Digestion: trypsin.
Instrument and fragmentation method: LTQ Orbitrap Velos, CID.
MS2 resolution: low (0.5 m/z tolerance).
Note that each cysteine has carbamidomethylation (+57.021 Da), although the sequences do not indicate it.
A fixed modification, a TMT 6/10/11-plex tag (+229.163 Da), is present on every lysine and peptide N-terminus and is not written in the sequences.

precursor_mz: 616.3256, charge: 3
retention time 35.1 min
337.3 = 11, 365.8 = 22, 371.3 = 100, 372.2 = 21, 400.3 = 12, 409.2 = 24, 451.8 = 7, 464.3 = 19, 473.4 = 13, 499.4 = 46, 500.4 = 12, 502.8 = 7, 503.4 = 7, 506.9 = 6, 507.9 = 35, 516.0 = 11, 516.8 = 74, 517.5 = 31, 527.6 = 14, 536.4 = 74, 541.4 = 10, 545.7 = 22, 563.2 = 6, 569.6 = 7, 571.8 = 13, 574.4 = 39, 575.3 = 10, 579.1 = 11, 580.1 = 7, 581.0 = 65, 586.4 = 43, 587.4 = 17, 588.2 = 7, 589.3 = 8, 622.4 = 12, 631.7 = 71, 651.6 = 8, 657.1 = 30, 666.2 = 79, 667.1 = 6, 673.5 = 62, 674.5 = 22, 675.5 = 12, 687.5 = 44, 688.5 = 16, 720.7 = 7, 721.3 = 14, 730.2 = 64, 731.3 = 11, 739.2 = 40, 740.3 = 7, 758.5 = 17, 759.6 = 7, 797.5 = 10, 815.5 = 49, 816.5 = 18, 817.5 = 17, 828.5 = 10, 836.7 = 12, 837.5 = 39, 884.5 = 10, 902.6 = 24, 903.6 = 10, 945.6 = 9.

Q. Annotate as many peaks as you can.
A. 371.3 -> y3, 499.4 -> y4, 586.4 -> y5, 687.5 -> y6, 758.5 -> y7, 815.5 -> y8, 902.6 -> y9, 451.8 -> y9^2, 516.0 -> y10^2, 503.4 -> b3, 574.4 -> b4, 673.5 -> b5, 945.6 -> b8, 473.4 -> b8^2, 516.8 -> b9^2, 581.0 -> b11^2, 631.7 -> b12^2, 739.2 -> b14^2, 797.5 -> y8-18, 884.5 -> y9-18, 506.9 -> y10-18^2, 464.3 -> b8-18^2, 507.9 -> b9-18^2, 536.4 -> b10-18^2, 571.8 -> b11-18^2, 622.4 -> b12-18^2, 666.2 -> b13-18^2, 372.2 -> y3 iso1, 500.4 -> y4 iso1, 575.3 -> b4 iso1, 587.4 -> y5 iso1, 674.5 -> b5 iso1, 688.5 -> y6 iso1, 759.6 -> y7 iso1, 816.5 -> y8 iso1, 903.6 -> y9 iso1

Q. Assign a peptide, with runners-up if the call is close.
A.
1. AMAAVGSQSGATSQPVR, 99%

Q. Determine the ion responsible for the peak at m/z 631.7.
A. The peak at m/z 631.7 comes from b12^2, that is, the first 12 residues (AMAAVGSQSGAT), charge 2+.

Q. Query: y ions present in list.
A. y3, y4, y5, y6, y7, y8, y9 and y10.

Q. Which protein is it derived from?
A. Peptidyl-prolyl cis-trans isomerase (PECAL_4P03910, A0A8J2X073), residues 210 to 226.